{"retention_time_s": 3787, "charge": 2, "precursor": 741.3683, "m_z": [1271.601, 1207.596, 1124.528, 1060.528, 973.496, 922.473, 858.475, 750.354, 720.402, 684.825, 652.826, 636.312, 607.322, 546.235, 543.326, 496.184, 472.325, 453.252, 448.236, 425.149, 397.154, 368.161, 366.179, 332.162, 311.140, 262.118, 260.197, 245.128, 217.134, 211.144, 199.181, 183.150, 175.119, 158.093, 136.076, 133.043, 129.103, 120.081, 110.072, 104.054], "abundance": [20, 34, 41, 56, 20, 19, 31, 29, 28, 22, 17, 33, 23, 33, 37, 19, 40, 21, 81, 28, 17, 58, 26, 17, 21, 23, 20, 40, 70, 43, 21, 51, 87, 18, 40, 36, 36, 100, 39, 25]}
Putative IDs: {"LPFSDTSM(+15.99)DAIIR": "near certain"}
Calculated mass: 1480.7232 Da | Precursor error: -0.8 ppm | Bond coverage: 6 of 12 | Precursor neutral mass: 1480.722 Da
Annotated peaks: 175.12 -> y1+ | 472.33 -> y4+ | 922.47 -> y8+ | 1124.53 -> y10+ | 1271.60 -> y11+ | 684.83 -> y12++ | 211.14 -> b2+ | 158.09 -> y1-NH3+ | 858.48 -> y8-CH4SO+ | 973.50 -> y9-CH4SO+ | 1060.53 -> y10-CH4SO+ | 1207.60 -> y11-CH4SO+ | 652.83 -> y12-CH4SO++ | 183.15 -> a2+ | 332.16 -> internal PFS | 104.05 -> imm(M) | 120.08 -> imm(F)

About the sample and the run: Proteolysis was carried out with trypsin. Precursors were fragmented using HCD; instrument: Q Exactive HF.